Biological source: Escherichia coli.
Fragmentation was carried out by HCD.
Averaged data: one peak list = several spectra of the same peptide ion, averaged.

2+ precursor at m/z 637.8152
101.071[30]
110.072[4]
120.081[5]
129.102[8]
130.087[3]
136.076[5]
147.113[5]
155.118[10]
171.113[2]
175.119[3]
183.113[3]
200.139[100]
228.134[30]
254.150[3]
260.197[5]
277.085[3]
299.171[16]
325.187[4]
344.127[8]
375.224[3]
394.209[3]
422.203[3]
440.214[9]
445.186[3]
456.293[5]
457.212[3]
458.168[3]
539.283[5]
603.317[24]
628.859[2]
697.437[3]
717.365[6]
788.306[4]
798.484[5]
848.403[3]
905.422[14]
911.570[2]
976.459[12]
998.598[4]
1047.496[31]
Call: [+57.0215]-AVAAGMNPMDLK, confident, 99%
Modifications: carbamidomethylation on the N-terminus
Monoisotopic mass: 1273.6159 Da
Explained intensity: 78%
Source protein: Chaperonin GroEL (groEL, P0A6F5)
Taxon: Escherichia coli
Residues whose order the peaks leave open: A1-V2, P8-M9
Marked peaks: 101.071 -> a1 | 129.102 -> y1-H2O | 130.087 -> y1-NH3 | 147.113 -> y1 | 171.113 -> internal-VA | 200.139 -> a2 | 228.134 -> b2 | 260.197 -> y2 | 299.171 -> b3 | 344.127 -> internal-PMD | 375.224 -> y3 | 457.212 -> internal-PMDL | 458.168 -> internal-NPMD | 603.317 -> y5 | 717.365 -> y6 | 848.403 -> y7 | 905.422 -> y8 | 976.459 -> y9 | 1047.496 -> y10